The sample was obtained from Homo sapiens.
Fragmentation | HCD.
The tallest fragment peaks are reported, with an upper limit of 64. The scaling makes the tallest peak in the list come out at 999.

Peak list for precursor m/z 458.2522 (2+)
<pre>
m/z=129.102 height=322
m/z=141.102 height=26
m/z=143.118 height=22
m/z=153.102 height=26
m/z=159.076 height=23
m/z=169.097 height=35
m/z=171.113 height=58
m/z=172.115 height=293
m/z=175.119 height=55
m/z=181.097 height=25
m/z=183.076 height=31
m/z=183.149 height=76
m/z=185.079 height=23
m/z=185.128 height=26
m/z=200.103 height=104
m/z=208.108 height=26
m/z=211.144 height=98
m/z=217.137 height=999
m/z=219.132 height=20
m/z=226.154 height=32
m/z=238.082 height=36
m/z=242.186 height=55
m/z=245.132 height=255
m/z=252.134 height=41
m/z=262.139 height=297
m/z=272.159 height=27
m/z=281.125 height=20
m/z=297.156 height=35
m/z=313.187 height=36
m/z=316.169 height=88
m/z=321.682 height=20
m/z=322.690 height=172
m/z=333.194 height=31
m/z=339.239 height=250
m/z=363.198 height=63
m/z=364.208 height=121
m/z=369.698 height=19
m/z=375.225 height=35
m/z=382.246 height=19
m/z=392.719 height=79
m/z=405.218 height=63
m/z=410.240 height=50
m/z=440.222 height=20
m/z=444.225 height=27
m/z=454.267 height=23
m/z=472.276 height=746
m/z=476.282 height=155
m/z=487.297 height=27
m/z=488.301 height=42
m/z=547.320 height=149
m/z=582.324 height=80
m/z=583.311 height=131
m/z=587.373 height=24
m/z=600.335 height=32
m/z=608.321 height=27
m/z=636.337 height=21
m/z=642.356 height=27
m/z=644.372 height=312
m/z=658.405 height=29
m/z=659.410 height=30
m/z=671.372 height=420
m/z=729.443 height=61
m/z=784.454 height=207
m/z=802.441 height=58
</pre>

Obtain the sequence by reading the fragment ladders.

Precursor record: m/z 458.2522 | charge 2+ | neutral mass 914.490 Da.

The y ladder begins at 19.018 (water plus a proton) and is read from the C-terminus:
y2 262.139: +243.121 = a gap that fits D + K, or R + S (order open)
y3 375.225: +113.086 = L/I
y4 472.276: +97.051 = P
y5 600.335: +128.059 = Q
y6 671.372: +71.037 = A
y7 784.454: +113.082 = L/I
From the last y ion to the whole peptide (MH+): 131.04 = M

The b series is read from the N-terminus and starts from a proton (1.007):
b2 245.132: +244.125 = a gap that fits F + P, or L/I + M (order open)
b3 316.169: +71.037 = A
b4 444.225: +128.056 = Q

Reading, N- to C-terminus: MLAQPL{243.121} (unresolved stretches are given as masses). L is written for L/I.

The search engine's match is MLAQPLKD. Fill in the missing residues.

243.121 = KD (calculated 243.122)
Peptide mass: 914.490 Da (calculated).

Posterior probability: 99%
Peak labels: 183.149 PL-CO internal, 185.128 LA internal, 200.103 AQ internal, 211.144 PL internal, 217.137 a2, 242.186 LK internal, 245.132 b2, 262.139 y2, 297.156 AQP internal, 313.187 LAQ internal, 316.169 b3, 339.239 PLK internal, 375.225 y3, 410.240 LAQP internal, 444.225 b4, 454.267 y4-H2O, 472.276 y4, 582.324 y5-H2O, 583.311 y5-NH3, 600.335 y5, 671.372 y6, 784.454 y7